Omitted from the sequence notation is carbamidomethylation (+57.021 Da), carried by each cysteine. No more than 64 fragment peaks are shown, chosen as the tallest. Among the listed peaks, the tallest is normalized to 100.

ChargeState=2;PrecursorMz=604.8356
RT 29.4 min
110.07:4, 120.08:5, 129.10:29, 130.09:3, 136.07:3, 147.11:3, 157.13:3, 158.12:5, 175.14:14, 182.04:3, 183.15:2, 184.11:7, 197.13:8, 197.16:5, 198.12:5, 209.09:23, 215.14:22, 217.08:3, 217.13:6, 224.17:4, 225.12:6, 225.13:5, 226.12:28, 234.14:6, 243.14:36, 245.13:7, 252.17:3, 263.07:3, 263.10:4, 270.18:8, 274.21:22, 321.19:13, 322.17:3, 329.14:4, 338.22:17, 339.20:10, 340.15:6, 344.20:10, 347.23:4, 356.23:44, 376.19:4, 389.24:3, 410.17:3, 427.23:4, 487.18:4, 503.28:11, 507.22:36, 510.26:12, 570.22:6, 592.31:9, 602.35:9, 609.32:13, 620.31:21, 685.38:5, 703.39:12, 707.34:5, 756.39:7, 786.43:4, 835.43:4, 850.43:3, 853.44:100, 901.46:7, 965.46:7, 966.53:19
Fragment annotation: y1 +K (147.11), y2 +S (234.14), y3 +I (347.23), y4 +M(diox) (510.26), y5 +V (609.32), y6 +F (756.39), y7 +P (853.44), y7^2 (427.23), y8 +L (966.53), b2 +NK (243.14), b3 +L (356.23), y1-H2O (129.10), y1-NH3 (130.09), y7-H2O (835.43), b2-H2O (225.13), b2-NH3 (226.12), b3-H2O (338.22), b3-NH3 (339.20), internal-PF-CO (217.13), internal-PF (245.13), internal-VM(diox) (263.10), internal-PFV (344.20), internal-VM(diox)I (376.19), internal-FVM(diox) (410.17), internal-PFVM(diox) (507.22), internal-PFVM(diox)I (620.31), internal-PFVM(diox)IS (707.34), immonium F (120.08)
Candidate peptides:
#1 NKLPFVM(diox)ISK, probability 90%
Molecular formula: C55H93N13O15S
Share of listed intensity explained: 63%
Source protein: Acetyl-coenzyme A carboxylase carboxyl transferase subunit beta (accD, A5FJY2)
Residues: 153-162

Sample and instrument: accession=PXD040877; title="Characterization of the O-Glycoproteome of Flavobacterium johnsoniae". Source organism: Flavobacterium johnsoniae UW101. Conditions of this sample: strain: UW101; material: soluble fraction; extract: SDS-PAGE gel bands, trypsin digest. Enzyme: trypsin. Spectra from Orbitrap Fusion Lumos.